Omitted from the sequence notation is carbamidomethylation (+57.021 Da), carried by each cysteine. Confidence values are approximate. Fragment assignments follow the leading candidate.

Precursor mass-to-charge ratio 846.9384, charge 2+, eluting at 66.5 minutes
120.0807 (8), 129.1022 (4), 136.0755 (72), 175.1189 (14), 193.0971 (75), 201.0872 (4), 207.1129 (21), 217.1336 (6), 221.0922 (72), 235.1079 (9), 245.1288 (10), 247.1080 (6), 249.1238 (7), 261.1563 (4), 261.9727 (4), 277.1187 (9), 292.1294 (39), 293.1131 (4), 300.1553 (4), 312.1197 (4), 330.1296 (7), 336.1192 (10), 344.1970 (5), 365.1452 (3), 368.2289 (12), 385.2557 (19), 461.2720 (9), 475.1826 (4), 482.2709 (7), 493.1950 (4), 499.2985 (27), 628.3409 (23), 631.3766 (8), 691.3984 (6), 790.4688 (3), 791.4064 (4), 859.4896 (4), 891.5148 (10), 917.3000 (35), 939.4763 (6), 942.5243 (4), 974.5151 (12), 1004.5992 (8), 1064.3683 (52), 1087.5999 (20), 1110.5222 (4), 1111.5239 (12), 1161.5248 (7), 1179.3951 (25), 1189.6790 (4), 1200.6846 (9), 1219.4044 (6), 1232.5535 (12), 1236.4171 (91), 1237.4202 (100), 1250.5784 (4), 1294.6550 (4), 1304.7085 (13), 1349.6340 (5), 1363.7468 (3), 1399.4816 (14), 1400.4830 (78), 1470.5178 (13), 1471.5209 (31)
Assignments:
y2 +NK 261.1563
y4 +TV 461.2720
y6 +GI 631.3766
y8 +EV 859.4896
y9 +D 974.5151
y10 +L 1087.5999
y11 +I 1200.6846
y12 +Y 1363.7468
b2 +EA 201.0872
b3 +E 330.1296
b4 +Y 493.1950
y1-H2O 129.1022
b3-H2O 312.1197
b4-H2O 475.1826
imm. Y 136.0755
Plausible peptides:
1) EAEYILDEVGITVNK (0.90)
Mods: none
Formula: C75H121N17O27
Calculated monoisotopic mass: 1691.8618 Da
Error: +0.3 ppm
Share of listed intensity explained: 15%
Precursor neutral mass: 1691.862 Da

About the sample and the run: The peptides result from digestion with trypsin. The spectra were recorded on Orbitrap Exploris 480.